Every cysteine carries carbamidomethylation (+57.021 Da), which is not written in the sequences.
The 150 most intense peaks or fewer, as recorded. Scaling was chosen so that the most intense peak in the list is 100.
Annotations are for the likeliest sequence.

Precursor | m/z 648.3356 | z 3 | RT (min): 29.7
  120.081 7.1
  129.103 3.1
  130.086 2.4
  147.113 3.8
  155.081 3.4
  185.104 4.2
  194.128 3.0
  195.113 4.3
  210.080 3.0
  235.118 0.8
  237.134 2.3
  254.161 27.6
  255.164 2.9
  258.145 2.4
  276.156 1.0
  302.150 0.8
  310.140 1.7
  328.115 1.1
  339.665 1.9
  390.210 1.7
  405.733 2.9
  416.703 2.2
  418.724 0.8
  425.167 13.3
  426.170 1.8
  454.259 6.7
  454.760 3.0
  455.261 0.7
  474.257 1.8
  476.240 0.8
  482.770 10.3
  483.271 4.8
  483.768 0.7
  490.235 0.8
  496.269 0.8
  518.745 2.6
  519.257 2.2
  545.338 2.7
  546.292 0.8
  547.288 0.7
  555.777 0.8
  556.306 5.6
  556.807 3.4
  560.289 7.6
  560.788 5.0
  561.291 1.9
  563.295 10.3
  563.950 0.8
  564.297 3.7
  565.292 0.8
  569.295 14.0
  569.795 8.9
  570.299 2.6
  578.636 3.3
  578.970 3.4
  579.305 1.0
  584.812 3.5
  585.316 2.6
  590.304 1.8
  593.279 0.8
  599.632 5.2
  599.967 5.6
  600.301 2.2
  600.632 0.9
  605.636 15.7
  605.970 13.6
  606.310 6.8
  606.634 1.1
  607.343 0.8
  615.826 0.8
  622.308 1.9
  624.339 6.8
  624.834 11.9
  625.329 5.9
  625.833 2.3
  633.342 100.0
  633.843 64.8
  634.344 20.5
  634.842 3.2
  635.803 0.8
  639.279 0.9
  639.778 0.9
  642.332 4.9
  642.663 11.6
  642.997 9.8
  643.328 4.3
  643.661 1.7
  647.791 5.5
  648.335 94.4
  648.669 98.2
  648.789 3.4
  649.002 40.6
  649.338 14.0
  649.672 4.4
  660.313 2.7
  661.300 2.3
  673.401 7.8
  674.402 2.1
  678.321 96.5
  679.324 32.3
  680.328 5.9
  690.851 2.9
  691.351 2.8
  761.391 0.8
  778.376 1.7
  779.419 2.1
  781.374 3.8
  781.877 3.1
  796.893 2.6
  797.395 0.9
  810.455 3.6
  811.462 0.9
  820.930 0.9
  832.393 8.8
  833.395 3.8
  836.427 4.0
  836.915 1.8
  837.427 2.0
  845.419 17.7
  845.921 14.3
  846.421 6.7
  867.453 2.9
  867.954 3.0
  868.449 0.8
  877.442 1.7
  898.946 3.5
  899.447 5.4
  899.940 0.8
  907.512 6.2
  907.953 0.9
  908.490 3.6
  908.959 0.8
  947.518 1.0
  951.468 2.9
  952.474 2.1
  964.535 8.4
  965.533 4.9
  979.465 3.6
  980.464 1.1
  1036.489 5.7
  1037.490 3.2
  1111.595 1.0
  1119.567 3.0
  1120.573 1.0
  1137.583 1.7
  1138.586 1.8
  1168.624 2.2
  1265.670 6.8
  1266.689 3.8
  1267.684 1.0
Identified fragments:
m/z 147.113: y1
m/z 276.156: y2
m/z 545.338: y4
m/z 673.401: y5
m/z 810.455: y6
m/z 405.733: y6++
m/z 907.512: y7
m/z 454.259: y7++
m/z 964.535: y8
m/z 482.770: y8++
m/z 1111.595: y9
m/z 556.306: y9++
m/z 1168.624: y10
m/z 584.812: y10++
m/z 1265.670: y11
m/z 633.342: y11++
m/z 690.851: y12++
m/z 796.893: y14++
m/z 845.419: y15++
m/z 563.950: y15+++
m/z 254.161: b2
m/z 563.295: b5
m/z 678.321: b6
m/z 339.665: b6++
m/z 832.393: b8
m/z 416.703: b8++
m/z 979.465: b9
m/z 490.235: b9++
m/z 1036.489: b10
m/z 518.745: b10++
m/z 635.803: b12++
m/z 898.946: b16++
m/z 129.103: y1-H2O
m/z 130.086: y1-NH3
m/z 258.145: y2-H2O
m/z 947.518: y8-NH3
m/z 474.257: y8-NH3++
m/z 624.339: y11-H2O++
m/z 624.834: y11-NH3++
m/z 836.427: y15-H2O++
m/z 836.915: y15-NH3++
m/z 237.134: b2-NH3
m/z 660.313: b6-H2O
m/z 661.300: b6-NH3
m/z 951.468: a9
m/z 642.332: parent-H2O+++
m/z 642.663: parent-NH3+++
m/z 648.335: parent+++
m/z 155.081: internal-PG
m/z 195.113: internal-PP
m/z 235.118: internal-PH
m/z 302.150: internal-PGF
m/z 310.140: internal-PPD
m/z 328.115: internal-PDD
m/z 425.167: internal-PPDD
m/z 593.279: internal-PGFGPH
m/z 120.081: F immonium
m/z 255.164: b2 isotope
m/z 426.170: internal-PPDD isotope
m/z 454.760: y7++ isotope
m/z 455.261: y7++ 2nd isotope
m/z 483.271: y8++ isotope
m/z 483.768: y8++ 2nd isotope
m/z 556.807: y9++ isotope
m/z 564.297: b5 isotope
m/z 585.316: y10++ isotope
m/z 633.843: y11++ isotope
m/z 634.344: y11++ 2nd isotope
m/z 634.842: y11++ 3rd isotope
m/z 642.997: parent-NH3+++ isotope
m/z 643.328: parent-NH3+++ 2nd isotope
m/z 643.661: parent-NH3+++ 3rd isotope
m/z 648.669: parent+++ isotope
m/z 649.002: parent+++ 2nd isotope
m/z 649.338: parent+++ 3rd isotope
m/z 674.402: y5 isotope
m/z 679.324: b6 isotope
m/z 680.328: b6 2nd isotope
m/z 691.351: y12++ isotope
m/z 797.395: y14++ isotope
m/z 811.462: y6 isotope
m/z 833.395: b8 isotope
m/z 845.921: y15++ isotope
m/z 846.421: y15++ 2nd isotope
m/z 899.447: b16++ isotope
m/z 952.474: a9 isotope
m/z 965.533: y8 isotope
m/z 980.464: b9 isotope
m/z 1037.490: b10 isotope
Peptide: PRPPDDPGFGPHQRLEK, high
Modified residues: none
Theoretical neutral mass: 1941.9809 Da
Share of listed intensity explained: 83%
Order not fixed by the main ion series: P1-R2, P4-D5, R14-L15

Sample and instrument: Sample species: Homo sapiens. Note that fragmentation was by HCD.